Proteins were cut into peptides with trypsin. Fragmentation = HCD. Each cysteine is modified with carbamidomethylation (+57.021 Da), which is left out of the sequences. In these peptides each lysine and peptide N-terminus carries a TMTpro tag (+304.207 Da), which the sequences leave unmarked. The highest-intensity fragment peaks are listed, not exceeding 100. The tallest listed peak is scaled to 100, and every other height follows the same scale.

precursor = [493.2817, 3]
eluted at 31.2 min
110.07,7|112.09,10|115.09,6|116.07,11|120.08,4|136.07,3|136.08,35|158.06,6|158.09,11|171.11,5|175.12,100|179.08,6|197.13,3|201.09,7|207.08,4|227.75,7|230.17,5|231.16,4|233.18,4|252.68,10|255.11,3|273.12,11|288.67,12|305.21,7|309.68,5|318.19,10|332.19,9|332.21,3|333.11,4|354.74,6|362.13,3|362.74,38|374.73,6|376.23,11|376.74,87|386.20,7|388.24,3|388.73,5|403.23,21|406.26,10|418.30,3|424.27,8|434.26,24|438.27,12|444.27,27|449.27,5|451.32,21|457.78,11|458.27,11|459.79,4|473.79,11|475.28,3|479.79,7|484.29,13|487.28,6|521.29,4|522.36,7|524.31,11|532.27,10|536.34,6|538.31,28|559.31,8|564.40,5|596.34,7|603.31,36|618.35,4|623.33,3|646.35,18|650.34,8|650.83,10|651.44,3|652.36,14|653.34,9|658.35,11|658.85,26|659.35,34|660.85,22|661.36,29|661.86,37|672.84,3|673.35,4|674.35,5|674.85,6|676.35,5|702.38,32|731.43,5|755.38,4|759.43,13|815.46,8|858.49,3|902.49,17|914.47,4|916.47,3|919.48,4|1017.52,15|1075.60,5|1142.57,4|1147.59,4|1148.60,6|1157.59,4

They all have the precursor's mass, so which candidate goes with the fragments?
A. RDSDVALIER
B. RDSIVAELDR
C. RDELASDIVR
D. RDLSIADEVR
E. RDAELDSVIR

B, that is, RDSIVAELDR. Number of matched b and y ions: 8 for A, 17 for B, 6 for C, 11 for D and 6 for E.

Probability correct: 99%
Ions assigned:
- y1, 175.12
- y3, 403.23
- y4, 532.27
- y5, 603.31
- y6, 702.38
- y7, 815.46
- y8, 902.49
- y9, 1017.52
- b1++, 231.16
- b2++, 288.67
- b3++, 332.19
- b4++, 388.73
- b5++, 438.27
- b6++, 473.79
- b7, 1075.60
- b7++, 538.31
- b9++, 652.36
- y1-NH3, 158.09
- y2-NH3, 273.12
- y3-NH3, 386.20
- b2-NH3, 559.31
- b3-NH3, 646.35
- b4-NH3, 759.43
- b5-NH3, 858.49
- prec-H2O+++, 487.28
- imm R-NH3, 112.09
- intact tag, 305.21